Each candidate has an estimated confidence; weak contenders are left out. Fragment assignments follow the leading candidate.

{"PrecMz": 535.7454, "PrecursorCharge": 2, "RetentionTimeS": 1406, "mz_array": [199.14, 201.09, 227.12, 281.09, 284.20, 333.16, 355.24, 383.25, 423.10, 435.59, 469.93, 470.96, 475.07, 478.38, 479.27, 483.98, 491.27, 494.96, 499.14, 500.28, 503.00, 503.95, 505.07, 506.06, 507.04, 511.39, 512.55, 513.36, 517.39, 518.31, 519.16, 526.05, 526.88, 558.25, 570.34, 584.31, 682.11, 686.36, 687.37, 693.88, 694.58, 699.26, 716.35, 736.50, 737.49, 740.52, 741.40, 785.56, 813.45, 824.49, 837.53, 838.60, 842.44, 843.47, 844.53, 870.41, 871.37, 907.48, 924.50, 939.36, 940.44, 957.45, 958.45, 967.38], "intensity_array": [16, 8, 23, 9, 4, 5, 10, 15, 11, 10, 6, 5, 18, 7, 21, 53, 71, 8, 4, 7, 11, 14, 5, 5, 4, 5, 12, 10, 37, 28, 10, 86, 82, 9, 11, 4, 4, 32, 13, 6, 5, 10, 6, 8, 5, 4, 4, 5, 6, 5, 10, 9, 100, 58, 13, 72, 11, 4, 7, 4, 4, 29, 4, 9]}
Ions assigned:
423.10  y3 +FEK
570.34  y4 +M[Oxidation]
699.26  y5 +E
813.45  y6 +N
870.41  y7 +G
957.45  y8 +S
479.27  y8++
201.09  b2 +LS
924.50  b8
939.36  y8-H2O
355.24  b4-NH3
907.48  b8-NH3
871.37  y7 M+1
958.45  y8 M+1
Likeliest peptide: LSGNEM[Oxidation]FEK
Confidence: 0.99
Molecular formula: C45H71N11O17S
Mass error: +1.2 ppm
Share of listed intensity explained: 19%
From protein: Arginine--tRNA ligase (argS, A0A1M5ZLJ9)
Position in protein: 66-74
Protein's organism: Butyrivibrio fibrisolvens
Stretches of unproven order: F7-E8

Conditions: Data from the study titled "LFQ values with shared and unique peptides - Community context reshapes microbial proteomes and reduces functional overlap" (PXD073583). Experimental condition: medium: YCFA medium. The sample was digested using trypsin. Peptides were fragmented with CID. MS2 resolution: low (0.5 m/z tolerance).